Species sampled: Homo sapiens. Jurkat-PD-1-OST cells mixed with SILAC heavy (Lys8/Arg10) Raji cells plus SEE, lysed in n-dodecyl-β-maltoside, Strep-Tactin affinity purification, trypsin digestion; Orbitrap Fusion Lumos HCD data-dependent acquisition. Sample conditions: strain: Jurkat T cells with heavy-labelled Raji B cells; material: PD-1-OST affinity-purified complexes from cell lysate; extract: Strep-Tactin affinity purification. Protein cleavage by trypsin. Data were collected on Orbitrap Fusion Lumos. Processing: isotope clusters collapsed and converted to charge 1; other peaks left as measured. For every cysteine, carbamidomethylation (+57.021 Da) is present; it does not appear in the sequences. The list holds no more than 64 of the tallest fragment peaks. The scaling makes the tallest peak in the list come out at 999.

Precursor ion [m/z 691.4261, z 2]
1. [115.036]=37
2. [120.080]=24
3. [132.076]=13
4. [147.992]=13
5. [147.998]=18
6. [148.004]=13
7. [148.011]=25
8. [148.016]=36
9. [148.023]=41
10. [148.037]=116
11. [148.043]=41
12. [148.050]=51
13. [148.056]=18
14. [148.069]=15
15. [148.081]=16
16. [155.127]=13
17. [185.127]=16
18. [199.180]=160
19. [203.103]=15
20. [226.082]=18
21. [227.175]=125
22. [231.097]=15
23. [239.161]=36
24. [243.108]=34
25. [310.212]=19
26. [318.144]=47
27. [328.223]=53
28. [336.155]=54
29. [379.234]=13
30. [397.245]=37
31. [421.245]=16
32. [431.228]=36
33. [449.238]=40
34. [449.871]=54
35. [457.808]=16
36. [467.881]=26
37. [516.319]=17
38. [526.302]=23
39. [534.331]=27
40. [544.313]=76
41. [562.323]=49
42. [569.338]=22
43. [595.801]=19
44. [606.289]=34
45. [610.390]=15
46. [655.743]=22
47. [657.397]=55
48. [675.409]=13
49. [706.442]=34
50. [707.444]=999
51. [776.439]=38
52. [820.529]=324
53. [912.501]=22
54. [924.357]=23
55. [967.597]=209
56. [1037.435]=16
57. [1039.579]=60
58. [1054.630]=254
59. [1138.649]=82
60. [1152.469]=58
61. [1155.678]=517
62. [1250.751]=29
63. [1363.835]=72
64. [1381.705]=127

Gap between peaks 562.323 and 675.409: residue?
The residue mass of leucine or isoleucine (L/I) is 113.084, which matches the gap of 113.086.

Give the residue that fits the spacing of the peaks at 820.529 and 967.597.
Spacing 147.068 -> phenylalanine (F), residue mass 147.068.

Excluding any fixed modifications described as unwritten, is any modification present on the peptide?
Yes, it carries a heavy SILAC label on R12.

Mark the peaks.
y1 +R(+10.01)	185.127
y5	610.390
y6 +P	707.444
y7 +L	820.529
y8 +F	967.597
y9 +S	1054.630
y10 +T	1155.678
b2 +LL	227.175
b3 +T	328.223
b5 +SF	562.323
b6 +L	675.409
y10-NH3	1138.649
y10-H2O++	569.338
y11-H2O	1250.751
b3-H2O	310.212
b4-H2O	397.245
b5-H2O	544.313
b6-H2O	657.397
a2	199.180
a5	534.331
internal-TSF-H2O	318.144
internal-TSF	336.155
internal-LTSF	449.238
imm F	120.080

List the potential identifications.
LLTSFLPAQLLR(+10.01) (high, 99%)

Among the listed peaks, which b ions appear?
b2, b3, b5 and b6.